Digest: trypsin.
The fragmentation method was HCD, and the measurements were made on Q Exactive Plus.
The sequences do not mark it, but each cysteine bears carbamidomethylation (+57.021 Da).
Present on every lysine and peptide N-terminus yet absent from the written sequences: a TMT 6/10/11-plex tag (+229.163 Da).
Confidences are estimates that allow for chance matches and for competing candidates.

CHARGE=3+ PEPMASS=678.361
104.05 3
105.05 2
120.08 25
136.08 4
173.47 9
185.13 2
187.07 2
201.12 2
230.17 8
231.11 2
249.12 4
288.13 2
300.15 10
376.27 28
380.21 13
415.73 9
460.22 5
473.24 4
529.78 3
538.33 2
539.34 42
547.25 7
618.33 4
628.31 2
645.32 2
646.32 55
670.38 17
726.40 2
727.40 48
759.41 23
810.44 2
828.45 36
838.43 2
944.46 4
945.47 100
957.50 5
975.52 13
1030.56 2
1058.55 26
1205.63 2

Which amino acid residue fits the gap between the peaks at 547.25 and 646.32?
Observed 99.07, residue mass 99.07, matched to valine (V).

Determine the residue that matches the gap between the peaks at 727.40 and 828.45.
Measured gap 101.05 versus residue mass 101.05: a match to threonine (T).

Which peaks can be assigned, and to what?
104.05 = immonium M, 120.08 = immonium F, 136.08 = immonium Y, 185.13 = internal IA, 187.07 = internal AD, 230.17 = whole tag, 231.11 = internal FT-H2O, 249.12 = internal FT, 300.15 = internal IAD, 376.27 = y1, 460.22 = b2, 539.34 = y2, 547.25 = b3, 618.33 = a4, 628.31 = b4-H2O, 646.32 = b4, 670.38 = y3, 727.40 = y4, 759.41 = b5, 810.44 = y5-H2O, 828.45 = y5, 945.47 = b7, 957.50 = y6-H2O, 975.52 = y6, 1030.56 = a8, 1058.55 = b8, 1205.63 = b9

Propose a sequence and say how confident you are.
DDSVIADLFTGMYK
Estimated probability: 0.99

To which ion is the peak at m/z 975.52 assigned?
m/z 975.52, ion y6, the last 6 residues (FTGMYK), charge 1+.

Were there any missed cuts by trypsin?
The peptide contains none.

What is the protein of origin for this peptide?
Ubiquitin carboxyl-terminal hydrolase-like protein (CTHT_0026420, G0S6J3, Chaetomium thermophilum), residues 1910 to 1923.

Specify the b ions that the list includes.
b2, b3, b4, b5, b7, b8 and b9.